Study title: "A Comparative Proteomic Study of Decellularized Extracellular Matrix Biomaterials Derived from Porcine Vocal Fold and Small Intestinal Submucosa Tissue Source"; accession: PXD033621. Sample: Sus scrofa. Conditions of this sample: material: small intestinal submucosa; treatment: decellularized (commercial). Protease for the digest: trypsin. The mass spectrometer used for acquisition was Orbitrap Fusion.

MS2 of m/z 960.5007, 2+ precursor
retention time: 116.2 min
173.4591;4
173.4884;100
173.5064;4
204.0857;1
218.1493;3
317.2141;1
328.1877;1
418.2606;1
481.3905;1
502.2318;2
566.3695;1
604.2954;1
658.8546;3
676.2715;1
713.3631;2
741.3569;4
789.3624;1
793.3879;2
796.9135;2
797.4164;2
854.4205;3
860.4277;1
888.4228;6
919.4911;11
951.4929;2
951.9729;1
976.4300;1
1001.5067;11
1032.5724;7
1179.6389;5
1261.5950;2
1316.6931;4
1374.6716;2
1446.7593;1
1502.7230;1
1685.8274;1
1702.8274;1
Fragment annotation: 218.1493 y2 +AK, 317.2141 y3 +V, 418.2606 y4 +T, 919.4911 y8, 1032.5724 y9 +L, 1179.6389 y10 +F, 1316.6931 y11 +H, 658.8546 y11^2, 796.9135 y13^2 +FE, 854.4205 y14^2 +D, 328.1877 b3 +VLD, 604.2954 b5 +FE, 741.3569 b6 +H, 888.4228 b7 +F, 1001.5067 b8 +L, 1261.5950 b10 +P[+15.9949]M[+15.9949], 1374.6716 b11 +L, 1502.7230 b12 +Q, 1702.8274 b14 +TV, 793.3879 b13-H2O^2, 1685.8274 b14-NH3, 713.3631 a6, 860.4277 a7, 951.4929 prec-H2O^2, 951.9729 prec-NH3^2, 502.2318 internal P[+15.9949]M[+15.9949]LQ, 797.4164 y13^2 13C
Sequence: VLDFEHFLP[+15.9949]M[+15.9949]LQTVAK
Probability: 90%
Monoisotopic mass: 1918.9863 Da
Precursor mass error: +0.3 ppm
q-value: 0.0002
Measured neutral mass: 1918.987 Da
Stretches of unproven order: V1-L2, F4-E5, P9-M10, A15-K16